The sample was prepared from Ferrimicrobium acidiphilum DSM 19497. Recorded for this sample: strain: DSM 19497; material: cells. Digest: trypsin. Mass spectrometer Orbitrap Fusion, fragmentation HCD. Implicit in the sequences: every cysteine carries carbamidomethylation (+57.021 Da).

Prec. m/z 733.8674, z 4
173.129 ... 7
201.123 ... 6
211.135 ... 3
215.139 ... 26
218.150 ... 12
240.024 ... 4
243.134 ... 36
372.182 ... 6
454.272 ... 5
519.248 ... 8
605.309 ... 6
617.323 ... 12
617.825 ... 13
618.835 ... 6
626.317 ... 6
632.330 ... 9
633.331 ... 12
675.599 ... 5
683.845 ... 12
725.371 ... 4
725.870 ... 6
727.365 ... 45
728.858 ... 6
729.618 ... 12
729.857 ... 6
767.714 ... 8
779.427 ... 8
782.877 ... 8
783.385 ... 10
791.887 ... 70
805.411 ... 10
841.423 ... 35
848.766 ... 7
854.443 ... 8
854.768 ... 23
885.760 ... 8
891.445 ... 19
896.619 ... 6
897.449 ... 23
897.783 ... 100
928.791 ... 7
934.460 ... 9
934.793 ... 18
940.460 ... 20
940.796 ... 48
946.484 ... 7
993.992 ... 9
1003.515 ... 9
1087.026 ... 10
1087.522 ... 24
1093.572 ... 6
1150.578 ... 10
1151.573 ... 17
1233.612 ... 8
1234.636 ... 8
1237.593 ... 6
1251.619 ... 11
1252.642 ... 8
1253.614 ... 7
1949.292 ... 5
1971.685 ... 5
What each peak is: {"y2+": 218.150, "y7+": 779.427, "y8++": 454.272, "y10+": 1093.572, "y12++": 633.331, "y13++": 683.845, "y14++": 727.365, "y15++": 791.887, "y16++": 841.423, "y19++": 993.992, "y21++": 1087.026, "y22+++": 767.714, "y23+++": 805.411, "y24+++": 854.443, "y25+++": 897.449, "y26+++": 940.460, "b2+": 243.134, "b3+": 372.182, "b4+": 519.248, "b5+": 632.330, "b8+": 946.484, "b9+": 1003.515, "b10+": 1150.578, "b11+": 1251.619, "b11++": 626.317, "y2-NH3+": 201.123, "y15-H2O++": 782.877, "y15-NH3++": 783.385, "b11-H2O+": 1233.612, "b11-H2O++": 617.323, "a2+": 215.139, "p-NH3++++": 729.618, "b11-H2O++ iso1": 617.825, "y26+++ iso1": 940.796, "y21++ iso1": 1087.522}
Assignment: IEEFLKGEGFTVESTGDADKGYVLQ(+0.98)AK
Match probability: 90%
Modified residues: deamidation on Q25
Bonds covered: 18 of 26
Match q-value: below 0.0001
Source protein: Uncharacterized protein (FEAC_18280, A0A0D8FTL5)